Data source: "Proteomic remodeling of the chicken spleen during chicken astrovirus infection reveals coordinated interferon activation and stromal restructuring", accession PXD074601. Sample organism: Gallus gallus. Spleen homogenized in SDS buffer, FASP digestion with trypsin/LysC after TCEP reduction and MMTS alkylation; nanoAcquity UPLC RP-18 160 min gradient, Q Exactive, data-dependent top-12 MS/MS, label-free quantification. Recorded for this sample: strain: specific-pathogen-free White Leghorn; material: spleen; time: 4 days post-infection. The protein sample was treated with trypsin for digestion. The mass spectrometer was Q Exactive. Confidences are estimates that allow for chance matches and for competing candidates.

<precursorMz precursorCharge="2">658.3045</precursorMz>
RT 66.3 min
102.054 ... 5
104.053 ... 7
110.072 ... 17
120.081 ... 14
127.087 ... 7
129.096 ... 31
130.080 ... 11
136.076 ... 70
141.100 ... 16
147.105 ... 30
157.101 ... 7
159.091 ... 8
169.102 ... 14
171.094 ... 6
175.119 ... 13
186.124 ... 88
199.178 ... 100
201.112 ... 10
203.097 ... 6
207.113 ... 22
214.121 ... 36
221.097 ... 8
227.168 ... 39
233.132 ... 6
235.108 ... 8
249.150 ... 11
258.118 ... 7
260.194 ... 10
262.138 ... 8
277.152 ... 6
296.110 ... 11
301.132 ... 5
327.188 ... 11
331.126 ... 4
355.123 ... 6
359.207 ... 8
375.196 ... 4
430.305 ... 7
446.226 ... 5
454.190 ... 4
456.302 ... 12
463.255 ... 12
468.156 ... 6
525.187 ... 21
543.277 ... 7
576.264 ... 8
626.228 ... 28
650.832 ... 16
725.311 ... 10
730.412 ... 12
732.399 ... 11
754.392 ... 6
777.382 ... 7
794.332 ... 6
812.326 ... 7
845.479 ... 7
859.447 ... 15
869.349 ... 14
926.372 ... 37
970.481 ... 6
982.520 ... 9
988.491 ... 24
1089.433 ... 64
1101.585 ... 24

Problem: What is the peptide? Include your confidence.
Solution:
#1 IIYGGSVTGGN(deam)C(mmts)K (confidence 95%)

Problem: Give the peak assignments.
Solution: [(136.076, "immonium Y"), (199.178, "a(2)"), (296.110, "y(2)"), (331.126, "internal TGGN(deam)"), (468.156, "y(4)"), (626.228, "y(6)"), (812.326, "y(8)"), (869.349, "y(9)"), (926.372, "y(10)"), (1089.433, "y(11)")]

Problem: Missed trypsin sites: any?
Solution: None present.

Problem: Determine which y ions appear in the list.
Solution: y2, y4, y6, y8, y9, y10 and y11.

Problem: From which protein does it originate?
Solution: Triosephosphate isomerase (TPI1, P00940), residues 206 to 218.

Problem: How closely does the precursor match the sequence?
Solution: Calculated m/z: 658.3047; error: -0.3 ppm.